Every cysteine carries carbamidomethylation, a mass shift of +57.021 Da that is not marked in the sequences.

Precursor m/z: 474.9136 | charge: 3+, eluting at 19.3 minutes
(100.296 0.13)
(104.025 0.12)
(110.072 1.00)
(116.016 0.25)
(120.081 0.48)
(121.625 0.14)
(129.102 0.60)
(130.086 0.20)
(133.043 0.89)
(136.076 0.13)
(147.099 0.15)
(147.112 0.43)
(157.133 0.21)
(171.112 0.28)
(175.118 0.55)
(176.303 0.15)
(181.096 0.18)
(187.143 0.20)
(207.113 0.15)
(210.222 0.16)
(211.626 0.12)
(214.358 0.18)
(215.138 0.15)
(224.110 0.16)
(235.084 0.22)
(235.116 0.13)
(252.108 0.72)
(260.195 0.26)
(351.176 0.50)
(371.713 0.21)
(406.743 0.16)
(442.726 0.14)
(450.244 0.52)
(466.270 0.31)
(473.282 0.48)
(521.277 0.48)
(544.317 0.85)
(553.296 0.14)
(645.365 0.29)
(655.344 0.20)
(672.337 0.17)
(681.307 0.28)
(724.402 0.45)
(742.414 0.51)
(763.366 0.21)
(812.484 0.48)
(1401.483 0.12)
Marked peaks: 175.12 y1, 473.28 y4, 544.32 y5, 645.37 y6, 742.41 y7, 371.71 y7²⁺, 252.11 b2, 351.18 b3, 450.24 b4, 521.28 b5, 681.31 b6, 724.40 y7-H2O, 442.73 y8-H2O²⁺, 235.08 b2-NH3, 224.11 a2, 171.11 int. VA, 110.07 immonium H, 133.04 immonium C(cam)
Match: NHVVACPTAANLR
Estimated confidence: 0.99
Modifications: only the fixed ones
Theoretical neutral mass: 1421.7198 Da
Precursor mass error: -0.6 ppm
Cleavages seen: 9 of 12
Source protein: Antifungal protein (ASPBRDRAFT_41941, A0A1L9UKQ3)
Position in protein: 44-56
Protein's organism: Aspergillus brasiliensis
Order taken from the database: N1-H2, A10-L12

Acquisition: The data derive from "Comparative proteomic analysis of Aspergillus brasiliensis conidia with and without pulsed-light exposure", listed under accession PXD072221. The sample under study is from Aspergillus brasiliensis CBS 101740. The sample: strain: CBS 101740; material: conidia; treatment: untreated control; dose: 0 J/cm2. Digested with trypsin. Tandem mass spectra were obtained on Q Exactive HF.